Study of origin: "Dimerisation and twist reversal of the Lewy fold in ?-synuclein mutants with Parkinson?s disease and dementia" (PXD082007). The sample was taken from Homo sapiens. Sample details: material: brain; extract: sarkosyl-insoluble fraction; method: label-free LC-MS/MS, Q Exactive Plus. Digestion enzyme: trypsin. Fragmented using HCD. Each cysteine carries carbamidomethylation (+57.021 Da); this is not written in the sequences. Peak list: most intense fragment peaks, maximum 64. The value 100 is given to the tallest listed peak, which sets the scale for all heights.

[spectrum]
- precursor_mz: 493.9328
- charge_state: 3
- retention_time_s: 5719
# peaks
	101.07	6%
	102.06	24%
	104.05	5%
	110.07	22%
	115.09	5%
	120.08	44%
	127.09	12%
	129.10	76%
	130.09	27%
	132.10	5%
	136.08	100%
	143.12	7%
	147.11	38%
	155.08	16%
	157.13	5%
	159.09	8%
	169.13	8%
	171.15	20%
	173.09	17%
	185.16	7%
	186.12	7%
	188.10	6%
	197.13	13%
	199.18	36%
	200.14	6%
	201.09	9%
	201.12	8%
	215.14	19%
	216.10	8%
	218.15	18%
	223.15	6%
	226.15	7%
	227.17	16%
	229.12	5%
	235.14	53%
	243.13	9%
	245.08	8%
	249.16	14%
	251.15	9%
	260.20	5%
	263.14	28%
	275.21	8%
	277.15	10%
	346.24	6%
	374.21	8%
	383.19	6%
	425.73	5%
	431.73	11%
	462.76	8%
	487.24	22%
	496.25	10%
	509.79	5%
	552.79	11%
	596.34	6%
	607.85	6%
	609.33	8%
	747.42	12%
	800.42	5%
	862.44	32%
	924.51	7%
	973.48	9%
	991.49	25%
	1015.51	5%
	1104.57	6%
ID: VYLLEN[Deamidated]GACIAKK - more likely than not, 70% / VYLLEN[Deamidated]GACLAKK - less likely, 25%
Fragment annotation (best match):
147.11,y1
275.21,y2
346.24,y3
747.42,y7
374.21,y7^2+
862.44,y8
431.73,y8^2+
991.49,y9
496.25,y9^2+
1104.57,y10
552.79,y10^2+
609.33,y11^2+
263.14,b2
129.10,y1-18
130.09,y1-17
973.48,y9-18
487.24,y9-18^2+
235.14,a2
199.18,int(LL-28)
200.14,int(AK)
215.14,int(LE-28)
227.17,int(LL)
243.13,int(LE)
245.08,int(EN[Deamidated])
249.16,int(YL-28)
277.15,int(YL)
102.06,imm. E
136.08,imm. Y